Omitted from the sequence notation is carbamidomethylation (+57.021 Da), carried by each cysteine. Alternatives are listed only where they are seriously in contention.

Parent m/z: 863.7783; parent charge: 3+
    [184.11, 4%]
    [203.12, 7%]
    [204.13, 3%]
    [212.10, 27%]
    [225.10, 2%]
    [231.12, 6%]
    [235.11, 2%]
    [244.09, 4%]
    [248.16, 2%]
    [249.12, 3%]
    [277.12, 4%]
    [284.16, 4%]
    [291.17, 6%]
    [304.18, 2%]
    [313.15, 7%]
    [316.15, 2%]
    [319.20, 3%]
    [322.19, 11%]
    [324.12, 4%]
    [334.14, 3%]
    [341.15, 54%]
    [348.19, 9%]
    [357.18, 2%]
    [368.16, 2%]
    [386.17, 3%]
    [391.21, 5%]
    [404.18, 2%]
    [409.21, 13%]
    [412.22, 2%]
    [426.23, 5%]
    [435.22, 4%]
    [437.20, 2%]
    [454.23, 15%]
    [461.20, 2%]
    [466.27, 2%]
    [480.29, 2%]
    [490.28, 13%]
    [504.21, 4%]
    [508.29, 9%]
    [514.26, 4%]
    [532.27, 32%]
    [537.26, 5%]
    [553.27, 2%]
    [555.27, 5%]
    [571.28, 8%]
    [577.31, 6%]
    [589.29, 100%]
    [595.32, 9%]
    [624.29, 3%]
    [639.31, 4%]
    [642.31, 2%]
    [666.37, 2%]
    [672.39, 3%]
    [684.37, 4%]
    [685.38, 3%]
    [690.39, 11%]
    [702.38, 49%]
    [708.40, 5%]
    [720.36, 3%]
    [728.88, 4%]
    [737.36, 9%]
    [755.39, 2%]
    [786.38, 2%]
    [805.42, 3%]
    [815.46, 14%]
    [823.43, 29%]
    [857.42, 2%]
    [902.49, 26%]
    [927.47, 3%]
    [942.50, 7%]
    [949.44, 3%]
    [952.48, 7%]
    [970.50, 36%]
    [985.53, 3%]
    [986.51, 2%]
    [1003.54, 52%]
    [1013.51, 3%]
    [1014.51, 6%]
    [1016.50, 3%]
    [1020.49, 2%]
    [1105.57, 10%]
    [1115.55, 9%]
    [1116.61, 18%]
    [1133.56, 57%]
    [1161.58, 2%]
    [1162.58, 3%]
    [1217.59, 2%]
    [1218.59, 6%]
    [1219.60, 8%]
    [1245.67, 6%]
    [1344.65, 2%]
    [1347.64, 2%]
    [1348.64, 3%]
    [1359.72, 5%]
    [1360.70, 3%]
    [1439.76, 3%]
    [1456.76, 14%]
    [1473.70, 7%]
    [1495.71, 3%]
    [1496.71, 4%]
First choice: ALHSVSIDFYPNEITSLIGPSGSGK
Match confidence: confident
Elemental formula: C116H181N29O38
Calculated monoisotopic mass: 2588.3122 Da
Mass error: +0.3 ppm
Matched intensity: 78%
Bonds covered: 20 of 24
From protein: Phosphate import ATP-binding protein PstB 1 (pstB1, Q8DU24)
Observed mass: 2588.313 Da
Order not shown by the fragments: A1-H3, S4-V5, G24-K25
Annotation:
204.13,y2
291.17,y3
348.19,y4
435.22,y5
532.27,y6
589.29,y7
702.38,y8
815.46,y9
902.49,y10
1003.54,y11
1245.67,y13
1359.72,y14
1456.76,y15
728.88,y15^2
322.19,b3
508.29,b5
595.32,b6
708.40,b7
823.43,b8
412.22,b8^2
970.50,b9
1133.56,b10
1344.65,b12
1473.70,b13
514.26,y6-18
571.28,y7-18
684.37,y8-18
985.53,y11-18
986.51,y11-17
304.18,b3-18
391.21,b4-18
490.28,b5-18
577.31,b6-18
690.39,b7-18
805.42,b8-18
952.48,b9-18
1115.55,b10-18
480.29,a5
942.50,a9
1105.57,a10
184.11,internal PN-28
212.10,internal PN
225.10,internal HS
244.09,internal NE
341.15,internal PNE
357.18,internal NEI
386.17,internal PSGSG
454.23,internal PNEI
504.21,internal YPNE
555.27,internal PNEIT
642.31,internal PNEITS
Likely interfering peptide: VMFEGFSNFQAFATK (2+, m/z 862.41): b2 231.12, y2 248.16, y3 319.20, y4 466.27, y9 1013.51, y11 1217.59

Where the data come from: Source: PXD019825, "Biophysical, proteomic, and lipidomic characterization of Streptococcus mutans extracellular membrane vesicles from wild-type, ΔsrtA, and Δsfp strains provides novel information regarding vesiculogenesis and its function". Species of origin: Streptococcus mutans serotype C. Conditions of this sample: material: cytoplasmic membrane; medium: Terleckyj defined medium; genotype: wild type. The protease here was trypsin. Run on Q Exactive HF.